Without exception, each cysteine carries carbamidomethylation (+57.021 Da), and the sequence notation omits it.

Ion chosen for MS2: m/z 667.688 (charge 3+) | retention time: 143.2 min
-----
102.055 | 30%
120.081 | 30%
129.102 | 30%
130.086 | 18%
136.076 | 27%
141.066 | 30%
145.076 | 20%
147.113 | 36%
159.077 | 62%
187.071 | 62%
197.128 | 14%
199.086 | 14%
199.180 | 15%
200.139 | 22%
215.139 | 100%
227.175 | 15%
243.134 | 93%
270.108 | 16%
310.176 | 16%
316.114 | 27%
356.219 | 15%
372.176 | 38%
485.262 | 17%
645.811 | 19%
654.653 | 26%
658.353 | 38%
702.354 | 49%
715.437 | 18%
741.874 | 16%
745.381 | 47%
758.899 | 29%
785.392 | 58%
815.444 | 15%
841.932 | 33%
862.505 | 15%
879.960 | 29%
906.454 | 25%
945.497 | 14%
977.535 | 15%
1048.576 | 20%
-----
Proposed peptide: LEELILEDTSLSPEERK 99%
Modified residues: none
Calculated monoisotopic mass: 2000.0314 Da
Explained intensity: 53%
Backbone bonds with an ion: 9 of 16
Neutral mass: 2000.042 Da
Fragment ions: y1+ 147.113; y5+ 658.353; y6+ 745.381; y8+ 945.497; y11++ 645.811; y12++ 702.354; y13++ 758.899; y14++ 815.444; y15++ 879.960; b2+ 243.134; b3+ 372.176; b4+ 485.262; y1-H2O+ 129.102; y1-NH3+ 130.086; a2+ 215.139; internal LI-CO 199.180; internal LI 227.175; internal ELI 356.219; imm E 102.055

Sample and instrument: Biological source: Homo sapiens. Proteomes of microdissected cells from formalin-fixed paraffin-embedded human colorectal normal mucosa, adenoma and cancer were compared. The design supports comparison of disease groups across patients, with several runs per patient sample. Conditions of this sample: material: colorectal tissue, microdissected cells (FFPE); clinical group: cancer. Protease for the digest: trypsin. These are HCD spectra.